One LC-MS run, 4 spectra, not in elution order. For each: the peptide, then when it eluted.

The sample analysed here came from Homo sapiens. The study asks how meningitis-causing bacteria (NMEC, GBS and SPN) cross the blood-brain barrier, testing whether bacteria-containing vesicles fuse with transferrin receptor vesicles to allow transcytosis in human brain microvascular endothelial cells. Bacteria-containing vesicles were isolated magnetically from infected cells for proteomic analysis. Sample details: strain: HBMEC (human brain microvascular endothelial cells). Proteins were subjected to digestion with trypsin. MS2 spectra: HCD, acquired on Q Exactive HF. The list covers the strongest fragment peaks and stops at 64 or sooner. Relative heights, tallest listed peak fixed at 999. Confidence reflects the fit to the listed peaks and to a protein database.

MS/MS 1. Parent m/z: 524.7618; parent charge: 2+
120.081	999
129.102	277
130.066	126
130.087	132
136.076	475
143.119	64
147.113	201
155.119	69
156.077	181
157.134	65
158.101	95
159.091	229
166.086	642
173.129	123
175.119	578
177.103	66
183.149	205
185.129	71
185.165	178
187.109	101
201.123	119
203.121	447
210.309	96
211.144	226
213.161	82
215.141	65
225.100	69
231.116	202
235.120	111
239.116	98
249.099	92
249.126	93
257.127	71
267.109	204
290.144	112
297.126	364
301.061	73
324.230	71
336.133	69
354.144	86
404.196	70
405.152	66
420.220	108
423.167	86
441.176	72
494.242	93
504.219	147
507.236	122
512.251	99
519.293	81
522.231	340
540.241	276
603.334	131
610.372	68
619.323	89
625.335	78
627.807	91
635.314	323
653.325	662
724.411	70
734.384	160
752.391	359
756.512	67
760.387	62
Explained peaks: [(166.086, "y1 +F"), (297.126, "y2 +M"), (267.109, "b2 +EH"), (354.144, "b3 +S"), (441.176, "b4 +S"), (540.241, "b5 +V"), (653.325, "b6 +L"), (752.391, "b7 +V"), (249.099, "b2-H2O"), (336.133, "b3-H2O"), (423.167, "b4-H2O"), (522.231, "b5-H2O"), (635.314, "b6-H2O"), (734.384, "b7-H2O"), (239.116, "a2"), (185.165, "int VL-CO"), (187.109, "int SV"), (203.121, "int VM-CO"), (213.161, "int VL"), (225.100, "int HS"), (231.116, "int VM"), (120.081, "immonium F")]
Plausible peptides:
* EHSSVLVMF (prob. 99%)
Elution time: 51.4 minutes

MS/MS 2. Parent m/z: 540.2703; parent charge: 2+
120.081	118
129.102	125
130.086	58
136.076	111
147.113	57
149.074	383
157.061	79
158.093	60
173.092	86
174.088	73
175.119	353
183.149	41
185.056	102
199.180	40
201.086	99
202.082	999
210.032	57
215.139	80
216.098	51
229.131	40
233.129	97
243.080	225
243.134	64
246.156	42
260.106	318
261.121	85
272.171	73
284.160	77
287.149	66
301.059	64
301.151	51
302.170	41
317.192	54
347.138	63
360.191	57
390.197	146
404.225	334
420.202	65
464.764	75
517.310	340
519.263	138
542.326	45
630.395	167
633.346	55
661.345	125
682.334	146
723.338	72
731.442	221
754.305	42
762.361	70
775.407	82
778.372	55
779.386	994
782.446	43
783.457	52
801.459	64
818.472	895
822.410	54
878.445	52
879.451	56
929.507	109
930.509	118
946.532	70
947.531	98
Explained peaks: [(175.119, "y1 +R"), (420.202, "y3 +MN"), (682.334, "y5 +YV"), (779.386, "y6 +P"), (390.197, "y6(2+)"), (202.082, "b2 +SN"), (301.151, "b3 +V"), (158.093, "y1-NH3"), (762.361, "y6-NH3"), (185.056, "b2-NH3"), (174.088, "a2"), (360.191, "int VPY"), (136.076, "immonium Y")]
Plausible peptides:
* SNVPYVMNR (prob. 99%)
Elution time: 26.8 minutes

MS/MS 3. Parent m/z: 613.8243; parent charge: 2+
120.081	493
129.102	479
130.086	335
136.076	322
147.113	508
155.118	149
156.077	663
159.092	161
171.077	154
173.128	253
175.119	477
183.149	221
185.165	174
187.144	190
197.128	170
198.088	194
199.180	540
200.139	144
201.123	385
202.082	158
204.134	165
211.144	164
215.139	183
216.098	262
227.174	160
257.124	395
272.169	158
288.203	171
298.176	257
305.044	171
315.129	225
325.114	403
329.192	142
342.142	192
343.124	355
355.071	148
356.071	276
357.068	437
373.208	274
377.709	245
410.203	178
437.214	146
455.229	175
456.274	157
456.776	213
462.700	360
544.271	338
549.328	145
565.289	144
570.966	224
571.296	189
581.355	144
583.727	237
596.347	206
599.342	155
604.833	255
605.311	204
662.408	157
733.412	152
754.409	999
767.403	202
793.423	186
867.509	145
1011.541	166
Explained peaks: [(156.077, "y1 +H"), (257.124, "y2 +T"), (544.271, "y5 +SSL"), (754.409, "y7 +PL"), (377.709, "y7(2+)"), (1011.541, "y10 +GSL"), (216.098, "b2 +QS"), (198.088, "b2-H2O"), (342.142, "b4-H2O"), (343.124, "b4-NH3"), (455.229, "b5-H2O"), (605.311, "prec-NH3(2+)"), (298.176, "int SLP"), (599.342, "int PLSSLT")]
Plausible peptides:
* QSGSLPLSSLTH (prob. 99%)
Elution time: 39.1 minutes

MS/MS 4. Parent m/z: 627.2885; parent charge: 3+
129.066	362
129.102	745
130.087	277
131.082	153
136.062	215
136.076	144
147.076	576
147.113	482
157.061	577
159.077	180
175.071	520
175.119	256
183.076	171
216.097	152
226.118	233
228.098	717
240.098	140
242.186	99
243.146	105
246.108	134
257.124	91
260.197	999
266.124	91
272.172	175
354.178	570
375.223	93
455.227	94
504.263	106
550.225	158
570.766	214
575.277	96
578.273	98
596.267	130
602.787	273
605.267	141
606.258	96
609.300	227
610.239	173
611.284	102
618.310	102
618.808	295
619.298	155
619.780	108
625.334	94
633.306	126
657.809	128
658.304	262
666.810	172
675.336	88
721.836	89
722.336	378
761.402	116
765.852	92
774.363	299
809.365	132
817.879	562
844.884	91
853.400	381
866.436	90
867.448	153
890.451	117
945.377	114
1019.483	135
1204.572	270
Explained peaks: [(147.113, "y1 +K"), (260.197, "y2 +L"), (375.223, "y3 +D"), (504.263, "y4 +E"), (633.306, "y5 +E"), (761.402, "y6 +K"), (890.451, "y7 +E"), (1019.483, "y8 +E"), (1204.572, "y10 +GQ"), (602.787, "y10(2+)"), (666.810, "y11(2+) +Q"), (774.363, "y13(2+) +SQ"), (817.879, "y14(2+) +S"), (853.400, "y15(2+) +A"), (175.071, "b2 +SS"), (246.108, "b3 +A"), (129.102, "y1-H2O"), (130.087, "y1-NH3"), (242.186, "y2-H2O"), (657.809, "y11-H2O(2+)"), (658.304, "y11-NH3(2+)"), (721.836, "y12-H2O(2+)"), (722.336, "y12-NH3(2+)"), (765.852, "y13-NH3(2+)"), (809.365, "y14-NH3(2+)"), (844.884, "y15-NH3(2+)"), (157.061, "b2-H2O"), (228.098, "b3-H2O"), (147.076, "a2"), (131.082, "int SA-CO"), (159.077, "int SA"), (216.097, "int SQ"), (257.124, "int QQ")]
Plausible peptides:
* SSASSQQGQEEKEEDLK (prob. 99%)
Elution time: 10.9 minutes